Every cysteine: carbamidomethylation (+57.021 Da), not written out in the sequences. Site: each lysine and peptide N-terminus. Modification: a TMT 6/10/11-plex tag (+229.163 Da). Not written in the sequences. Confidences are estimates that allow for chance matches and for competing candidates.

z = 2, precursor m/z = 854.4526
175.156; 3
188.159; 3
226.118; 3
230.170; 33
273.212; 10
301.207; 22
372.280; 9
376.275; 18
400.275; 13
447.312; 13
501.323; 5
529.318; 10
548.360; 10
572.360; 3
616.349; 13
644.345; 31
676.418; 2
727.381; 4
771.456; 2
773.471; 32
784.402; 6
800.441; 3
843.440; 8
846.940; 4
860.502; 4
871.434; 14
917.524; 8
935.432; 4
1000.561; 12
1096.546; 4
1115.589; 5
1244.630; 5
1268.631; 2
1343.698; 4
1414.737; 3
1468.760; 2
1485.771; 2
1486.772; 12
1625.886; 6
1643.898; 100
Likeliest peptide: AVEDM(ox)GSPQTAK - very strong, 99%
Modifications: oxidation on M5
Formula: C66[13C]8H124N16[15N]2O25S
Calculated mass: 1706.8915 Da
Intensity explained: 66%
Bonds covered: 11 of 11
Observed mass: 1706.891 Da
Residues the ladder does not order: none
Peak assignments: 226.118 [int(PQ)], 230.170 [whole tag], 273.212 [a1], 301.207 [b1], 372.280 [a2], 376.275 [y1], 400.275 [b2], 447.312 [y2], 501.323 [a3], 529.318 [b3], 548.360 [y3], 616.349 [a4], 644.345 [b4], 676.418 [y4], 727.381 [b5-CH4SO], 773.471 [y5], 784.402 [b6-CH4SO], 860.502 [y6], 871.434 [b7-CH4SO], 917.524 [y7], 935.432 [b7], 1000.561 [y8-CH4SO], 1096.546 [b9-CH4SO], 1115.589 [y9-CH4SO], 1244.630 [y10-CH4SO], 1268.631 [b11-CH4SO], 1343.698 [y11-CH4SO]

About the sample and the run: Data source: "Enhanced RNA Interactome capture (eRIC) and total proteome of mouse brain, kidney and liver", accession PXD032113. organism=Mus musculus. Sample conditions: strain: C57BL/6J; genotype: wild type. The digesting enzyme was trypsin. The mass spectrometer was Orbitrap Fusion Lumos.